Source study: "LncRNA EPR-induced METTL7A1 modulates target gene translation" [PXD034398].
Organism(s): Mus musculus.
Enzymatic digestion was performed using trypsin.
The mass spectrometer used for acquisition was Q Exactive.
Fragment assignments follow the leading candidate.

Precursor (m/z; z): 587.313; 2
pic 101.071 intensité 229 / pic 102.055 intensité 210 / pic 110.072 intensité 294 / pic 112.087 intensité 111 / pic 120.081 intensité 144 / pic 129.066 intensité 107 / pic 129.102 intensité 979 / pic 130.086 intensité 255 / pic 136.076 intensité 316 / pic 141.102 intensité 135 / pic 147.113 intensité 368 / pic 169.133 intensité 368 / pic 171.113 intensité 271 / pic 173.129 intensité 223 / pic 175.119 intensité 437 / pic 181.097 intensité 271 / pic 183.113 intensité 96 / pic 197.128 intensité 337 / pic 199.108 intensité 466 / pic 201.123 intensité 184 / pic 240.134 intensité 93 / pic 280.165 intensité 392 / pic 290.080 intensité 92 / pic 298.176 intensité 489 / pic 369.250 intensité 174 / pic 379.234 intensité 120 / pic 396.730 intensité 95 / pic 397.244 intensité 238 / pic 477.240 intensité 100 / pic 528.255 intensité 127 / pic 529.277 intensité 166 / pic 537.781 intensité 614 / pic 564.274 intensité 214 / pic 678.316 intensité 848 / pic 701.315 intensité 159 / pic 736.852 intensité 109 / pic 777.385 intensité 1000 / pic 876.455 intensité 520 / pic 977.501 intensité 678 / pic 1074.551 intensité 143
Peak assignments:
m/z 112.09: imm. R-NH3
m/z 169.13: a2
m/z 171.11: int. PT-CO
m/z 173.13: int. TV-CO
m/z 175.12: y1
m/z 181.10: int. PT-H2O
m/z 183.11: int. TV-H2O
m/z 197.13: b2
m/z 199.11: int. PT
m/z 201.12: int. TV
m/z 280.17: b3-H2O
m/z 298.18: b3
m/z 369.25: a4
m/z 379.23: b4-H2O
m/z 397.24: b4
m/z 477.24: y4
m/z 537.78: y10 2+
m/z 564.27: y5
m/z 678.32: y6
m/z 777.39: y7
m/z 876.46: y8
m/z 977.50: y9
m/z 1074.55: y10
Best candidate: VPTVVNSTNSR
Confidence: 0.99
Chemical formula: C48H84N16O18 | Monoisotopic mass: 1172.6149 Da | Backbone bonds with an ion: 8 of 10 | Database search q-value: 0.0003 | Neutral mass: 1172.611 Da | Residues whose order the peaks leave open: T8-S10